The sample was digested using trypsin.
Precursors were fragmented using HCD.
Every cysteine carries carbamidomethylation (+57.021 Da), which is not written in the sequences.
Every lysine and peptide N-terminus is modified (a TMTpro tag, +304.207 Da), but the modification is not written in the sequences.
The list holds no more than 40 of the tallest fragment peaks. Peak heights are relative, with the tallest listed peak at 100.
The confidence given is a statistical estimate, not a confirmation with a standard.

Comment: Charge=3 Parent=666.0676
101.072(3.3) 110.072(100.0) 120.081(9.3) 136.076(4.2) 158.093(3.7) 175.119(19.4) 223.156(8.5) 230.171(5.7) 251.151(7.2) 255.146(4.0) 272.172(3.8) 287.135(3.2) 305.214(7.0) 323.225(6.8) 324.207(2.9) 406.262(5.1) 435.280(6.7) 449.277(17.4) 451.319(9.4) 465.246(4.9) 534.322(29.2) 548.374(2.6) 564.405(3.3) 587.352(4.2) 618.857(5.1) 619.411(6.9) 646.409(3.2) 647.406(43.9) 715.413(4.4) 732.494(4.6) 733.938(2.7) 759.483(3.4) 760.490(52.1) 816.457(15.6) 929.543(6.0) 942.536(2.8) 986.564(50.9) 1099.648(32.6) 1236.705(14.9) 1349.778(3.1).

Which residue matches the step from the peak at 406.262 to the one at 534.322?
The observed gap, 128.060, agrees with the residue mass of glutamine (Q), 128.059.

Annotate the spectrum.
y1 175.119
y5 587.352
y6 715.413
y7 816.457
y8 929.543
y9 986.564
y10 1099.648
y11 1236.705
y11^2 618.857
b1 406.262
b2 534.322
b3 647.406
b4 760.490
b5^2 449.277
b11^2 733.938
y1-NH3 158.093
y2-NH3 287.135
a3 619.411
a4 732.494
internal LH-CO 223.156
internal LH 251.151
imm Q 101.072
imm H 110.072
tag ion 305.214

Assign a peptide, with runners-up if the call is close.
TQLLHLGLTQGLIER
Reliability: 99%
Alternatives: none found

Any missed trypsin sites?
It has none.

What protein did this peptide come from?
Kelch domain-containing protein 10 (KLHDC10, Q6PID8, Homo sapiens), residues 426 to 440.

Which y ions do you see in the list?
y1, y5, y6, y7, y8, y9, y10 and y11.

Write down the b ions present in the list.
b1, b2, b3, b4, b5 and b11.